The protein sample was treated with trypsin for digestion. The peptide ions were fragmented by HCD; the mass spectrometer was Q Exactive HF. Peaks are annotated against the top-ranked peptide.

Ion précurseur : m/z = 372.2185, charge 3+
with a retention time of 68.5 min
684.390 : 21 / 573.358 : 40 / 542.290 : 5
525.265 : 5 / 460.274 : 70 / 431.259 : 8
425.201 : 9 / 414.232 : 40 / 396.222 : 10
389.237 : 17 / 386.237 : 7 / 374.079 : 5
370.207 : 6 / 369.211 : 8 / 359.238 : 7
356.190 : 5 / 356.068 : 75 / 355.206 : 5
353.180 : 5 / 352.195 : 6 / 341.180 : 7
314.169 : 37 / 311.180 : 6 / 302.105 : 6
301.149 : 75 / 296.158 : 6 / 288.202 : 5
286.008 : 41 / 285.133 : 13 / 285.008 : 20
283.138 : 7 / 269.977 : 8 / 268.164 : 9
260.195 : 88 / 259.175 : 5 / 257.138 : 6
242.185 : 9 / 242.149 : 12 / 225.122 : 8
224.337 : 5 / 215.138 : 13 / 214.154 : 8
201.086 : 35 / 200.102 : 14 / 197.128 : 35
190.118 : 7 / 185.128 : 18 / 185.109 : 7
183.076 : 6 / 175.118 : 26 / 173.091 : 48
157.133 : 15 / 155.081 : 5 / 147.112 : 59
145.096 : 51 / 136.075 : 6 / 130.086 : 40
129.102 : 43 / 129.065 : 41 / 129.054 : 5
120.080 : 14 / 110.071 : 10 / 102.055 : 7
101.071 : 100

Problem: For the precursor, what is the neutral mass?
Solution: Result 1113.634 Da; calc: (m/z − 1.00728) × 3.

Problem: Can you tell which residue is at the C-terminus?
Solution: Lysine, symbol K.

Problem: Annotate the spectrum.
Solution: y_1 at 147.11, y_2 at 260.20, y_3 at 389.24, y_4 at 460.27, y_5 at 573.36, b_2 at 173.09, b_3 at 301.15, b_4 at 414.23, b_5 at 542.29, y_1-H2O at 129.10, y_1-NH3 at 130.09, y_2-H2O at 242.19, y_6-NH3 at 684.39, b_2-H2O at 155.08, b_3-H2O at 283.14, b_4-H2O at 396.22, b_5-NH3 at 525.27, a_2 at 145.10, a_4 at 386.24, internal LA-CO at 157.13, internal AE-H2O at 183.08, internal LA at 185.13, internal AQ at 200.10, internal AE at 201.09, internal QL-CO at 214.15, internal QL at 242.15, internal LAE-H2O at 296.16, internal LAE at 314.17, internal QLQ at 370.21, immonium Q at 101.07, immonium E at 102.06

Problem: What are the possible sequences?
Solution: {"TAQLQLAEIK": 0.90}

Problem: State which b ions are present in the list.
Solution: b2, b3, b4 and b5.

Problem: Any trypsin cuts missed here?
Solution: None were missed.